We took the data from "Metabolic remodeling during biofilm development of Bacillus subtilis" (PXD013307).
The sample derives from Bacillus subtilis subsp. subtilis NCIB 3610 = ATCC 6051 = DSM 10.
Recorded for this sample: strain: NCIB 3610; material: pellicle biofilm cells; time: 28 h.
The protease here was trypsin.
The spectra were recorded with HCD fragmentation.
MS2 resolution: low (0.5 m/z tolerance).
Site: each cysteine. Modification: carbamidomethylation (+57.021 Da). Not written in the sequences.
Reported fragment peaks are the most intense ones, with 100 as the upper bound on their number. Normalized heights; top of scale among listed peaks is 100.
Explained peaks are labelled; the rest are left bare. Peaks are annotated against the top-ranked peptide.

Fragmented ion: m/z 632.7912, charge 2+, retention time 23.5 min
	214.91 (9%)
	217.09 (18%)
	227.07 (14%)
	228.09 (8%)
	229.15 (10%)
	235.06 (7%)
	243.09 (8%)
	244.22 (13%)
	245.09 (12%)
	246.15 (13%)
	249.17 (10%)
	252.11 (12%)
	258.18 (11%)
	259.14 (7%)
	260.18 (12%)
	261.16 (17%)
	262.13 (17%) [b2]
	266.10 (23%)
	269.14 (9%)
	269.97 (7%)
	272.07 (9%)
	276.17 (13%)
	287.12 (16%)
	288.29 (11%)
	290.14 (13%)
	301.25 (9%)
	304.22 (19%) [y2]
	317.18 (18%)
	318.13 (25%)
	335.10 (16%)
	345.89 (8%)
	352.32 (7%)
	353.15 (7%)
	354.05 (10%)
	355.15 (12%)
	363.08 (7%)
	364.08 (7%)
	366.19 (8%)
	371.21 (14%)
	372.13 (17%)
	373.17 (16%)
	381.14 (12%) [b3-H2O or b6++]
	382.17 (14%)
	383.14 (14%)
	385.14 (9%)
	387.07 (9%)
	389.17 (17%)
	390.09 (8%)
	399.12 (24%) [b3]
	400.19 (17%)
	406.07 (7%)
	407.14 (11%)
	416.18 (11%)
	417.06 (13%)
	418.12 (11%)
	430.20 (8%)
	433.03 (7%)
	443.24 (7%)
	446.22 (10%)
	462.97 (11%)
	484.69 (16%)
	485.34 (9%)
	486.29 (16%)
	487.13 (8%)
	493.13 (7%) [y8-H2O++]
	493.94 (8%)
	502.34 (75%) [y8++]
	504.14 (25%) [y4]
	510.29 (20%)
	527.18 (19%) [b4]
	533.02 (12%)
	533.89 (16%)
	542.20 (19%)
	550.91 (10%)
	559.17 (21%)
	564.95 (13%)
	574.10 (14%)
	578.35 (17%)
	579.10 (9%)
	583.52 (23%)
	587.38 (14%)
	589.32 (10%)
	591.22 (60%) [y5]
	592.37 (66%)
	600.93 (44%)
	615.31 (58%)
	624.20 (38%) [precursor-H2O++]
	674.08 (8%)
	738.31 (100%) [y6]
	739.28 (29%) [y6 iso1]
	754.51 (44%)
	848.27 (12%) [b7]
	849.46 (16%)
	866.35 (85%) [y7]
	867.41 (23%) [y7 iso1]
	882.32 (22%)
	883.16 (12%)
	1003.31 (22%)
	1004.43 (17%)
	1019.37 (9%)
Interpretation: M(+15.99)NHQFSSLER, probability 99%
Modified residues: oxidation on M1 | Formula: C52H81N17O18S | Calculated monoisotopic mass: 1263.5666 Da | Error: +1.0 ppm | Explained intensity: 31% | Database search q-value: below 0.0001 | Residues whose order the peaks leave open: M1-N2, E9-R10